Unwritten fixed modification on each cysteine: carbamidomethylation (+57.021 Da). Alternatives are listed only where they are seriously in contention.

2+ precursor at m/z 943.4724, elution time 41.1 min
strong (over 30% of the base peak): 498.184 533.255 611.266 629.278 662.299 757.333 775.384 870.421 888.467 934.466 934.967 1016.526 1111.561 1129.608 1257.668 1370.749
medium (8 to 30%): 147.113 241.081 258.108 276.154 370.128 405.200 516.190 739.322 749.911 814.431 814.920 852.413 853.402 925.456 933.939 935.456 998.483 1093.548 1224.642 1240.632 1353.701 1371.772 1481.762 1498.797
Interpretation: EEEQLQLQLLEQEEK 99%
Mods: none; Theoretical neutral mass: 1884.9317 Da; Measured neutral mass: 1884.930 Da
Ion assignments:
y1 147.11
b2-H2O 241.08
int. EQ 258.11
y2 276.15
b3-H2O 370.13
y3 405.20
b4-H2O 498.18
b4 516.19
y4 533.26
b5-H2O 611.27
b5 629.28
y5 662.30
b6-H2O 739.32
y12^2+ 749.91
b6 757.33
y6 775.38
y13^2+ 814.43
b7-H2O 852.41
b7-NH3 853.40
b7 870.42
y7 888.47
p-H2O^2+ 934.47
p-NH3^2+ 934.97
b8 998.48
y8 1016.53
b9-H2O 1093.55
b9 1111.56
y9 1129.61
b10 1224.64
y10-NH3 1240.63
y10 1257.67
b11 1353.70
y11 1370.75
b12 1481.76
y12 1498.80

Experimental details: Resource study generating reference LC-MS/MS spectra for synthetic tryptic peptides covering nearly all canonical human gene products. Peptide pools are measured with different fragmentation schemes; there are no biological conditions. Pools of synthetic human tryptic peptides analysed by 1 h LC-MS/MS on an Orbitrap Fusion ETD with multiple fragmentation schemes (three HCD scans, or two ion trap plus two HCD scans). Sample details: run type: standard. Method used for fragmentation: HCD. No biological sample was used; the peptides were synthesised.